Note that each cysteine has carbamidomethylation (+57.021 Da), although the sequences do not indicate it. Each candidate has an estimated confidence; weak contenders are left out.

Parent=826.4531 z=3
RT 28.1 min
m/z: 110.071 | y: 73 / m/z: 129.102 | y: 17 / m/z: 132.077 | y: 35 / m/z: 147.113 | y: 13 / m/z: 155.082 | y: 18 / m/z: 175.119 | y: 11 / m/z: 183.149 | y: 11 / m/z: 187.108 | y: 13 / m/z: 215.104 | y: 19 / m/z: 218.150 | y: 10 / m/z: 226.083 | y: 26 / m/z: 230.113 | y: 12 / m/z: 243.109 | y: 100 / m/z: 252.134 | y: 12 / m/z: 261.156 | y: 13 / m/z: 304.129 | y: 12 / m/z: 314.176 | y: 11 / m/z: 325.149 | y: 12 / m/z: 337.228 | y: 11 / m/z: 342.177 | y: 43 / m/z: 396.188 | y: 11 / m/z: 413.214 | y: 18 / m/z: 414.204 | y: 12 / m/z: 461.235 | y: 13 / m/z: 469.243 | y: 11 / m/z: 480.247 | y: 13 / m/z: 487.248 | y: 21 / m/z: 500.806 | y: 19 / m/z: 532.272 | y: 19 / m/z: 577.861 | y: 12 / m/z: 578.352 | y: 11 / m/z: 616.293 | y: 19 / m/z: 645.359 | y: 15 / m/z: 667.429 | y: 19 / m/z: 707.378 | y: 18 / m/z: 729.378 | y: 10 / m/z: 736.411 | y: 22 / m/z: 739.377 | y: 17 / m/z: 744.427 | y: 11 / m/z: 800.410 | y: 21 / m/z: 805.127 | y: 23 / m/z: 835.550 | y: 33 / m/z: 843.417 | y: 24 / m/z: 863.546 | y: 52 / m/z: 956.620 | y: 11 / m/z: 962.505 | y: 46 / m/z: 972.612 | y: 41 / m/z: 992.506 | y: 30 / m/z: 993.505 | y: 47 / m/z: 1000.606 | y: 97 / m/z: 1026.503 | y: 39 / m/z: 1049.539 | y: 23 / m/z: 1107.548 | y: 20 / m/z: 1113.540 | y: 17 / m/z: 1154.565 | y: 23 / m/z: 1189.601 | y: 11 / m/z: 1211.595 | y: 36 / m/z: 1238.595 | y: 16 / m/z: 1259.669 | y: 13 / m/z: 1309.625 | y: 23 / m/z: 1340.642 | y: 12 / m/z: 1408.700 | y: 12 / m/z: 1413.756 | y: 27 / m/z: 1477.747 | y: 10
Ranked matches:
- RIINLGPVHPGPLSPEPQPM[Oxidation]GVR (prob. 0.90)
Mods: oxidation on M20
Calculated monoisotopic mass: 2476.3373 Da
Precursor mass error: +0.1 ppm
Organism: Homo sapiens
Residues whose order the peaks leave open: R1-G6, P7-V8, P10-L13, P15-E16, P17-V22
Labelled peaks: 110.07 (imm. H), 175.12 (y1), 252.13 (internal PGP), 500.81 (b9²⁺), 667.43 (b6), 707.38 (y14-CH4SO²⁺), 736.41 (y7-CH4SO), 739.38 (y14²⁺), 800.41 (y7), 835.55 (a8), 863.55 (b8), 962.51 (y9-CH4SO), 972.61 (a9), 1000.61 (b9), 1026.50 (y9), 1049.54 (y10-CH4SO), 1113.54 (y10), 1259.67 (y12-CH4SO), 1413.76 (y14-CH4SO), 1477.75 (y14)
Looks chimeric with: EAPATQASSTTQLTDTQVLAAENK (3+), giving 147.11 (y1), 261.16 (y2), 461.24 (y4), 532.27 (y5), 645.36 (y6), 744.43 (y7), 1189.60 (y11)

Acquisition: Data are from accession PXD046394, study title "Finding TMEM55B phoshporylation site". Sample source (organism): Homo sapiens. Recorded for this sample: strain: U2OS; material: cells; genotype: TMEM55B wild type-GFP expression (adenovirus); extract: GFP pull-down, gel band, chymotrypsin digest. Mass spectrometer Orbitrap Fusion Lumos, fragmentation HCD.